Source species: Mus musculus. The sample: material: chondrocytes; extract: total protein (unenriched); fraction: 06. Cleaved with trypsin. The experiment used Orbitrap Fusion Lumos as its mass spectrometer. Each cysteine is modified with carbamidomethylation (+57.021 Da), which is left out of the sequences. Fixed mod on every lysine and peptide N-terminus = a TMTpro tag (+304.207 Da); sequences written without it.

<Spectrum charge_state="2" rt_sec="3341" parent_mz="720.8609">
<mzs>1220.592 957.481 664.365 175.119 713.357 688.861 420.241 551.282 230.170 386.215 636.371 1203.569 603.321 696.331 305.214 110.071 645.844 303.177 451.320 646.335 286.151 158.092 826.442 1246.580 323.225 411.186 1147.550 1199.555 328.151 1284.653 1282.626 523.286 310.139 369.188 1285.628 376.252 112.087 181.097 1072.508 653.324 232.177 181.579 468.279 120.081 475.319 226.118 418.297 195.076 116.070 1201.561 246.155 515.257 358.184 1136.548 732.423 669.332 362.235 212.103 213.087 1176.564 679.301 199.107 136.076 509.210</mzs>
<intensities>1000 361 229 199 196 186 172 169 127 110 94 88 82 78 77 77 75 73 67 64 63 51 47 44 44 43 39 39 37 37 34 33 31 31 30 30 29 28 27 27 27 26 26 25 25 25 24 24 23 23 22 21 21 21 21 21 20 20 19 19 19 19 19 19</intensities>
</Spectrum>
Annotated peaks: 175.119 -> y1 +R; 303.177 -> y2 +Q; 420.241 -> b1 +D; 551.282 -> b2 +M; 664.365 -> b3 +I; 158.092 -> y1-NH3; 286.151 -> y2-NH3; 386.215 -> y3-CH4SO; 515.257 -> y4-CH4SO; 713.357 -> y6-CH4SO; 826.442 -> y7-CH4SO; 957.481 -> y8-CH4SO; 523.286 -> a2; 636.371 -> a3; 688.861 -> p-CH4SO 2+; 310.139 -> internal-PTE-H2O; 328.151 -> internal-PTE; 112.087 -> Imm-R-NH3; 305.214 -> whole tag
Match: DMIPTEM[Oxidation]QR, 0.98
Monoisotopic mass: 1439.7073 Da
Matched intensity: 45%
Organism: Mus musculus
Stretches of unproven order: P4-M7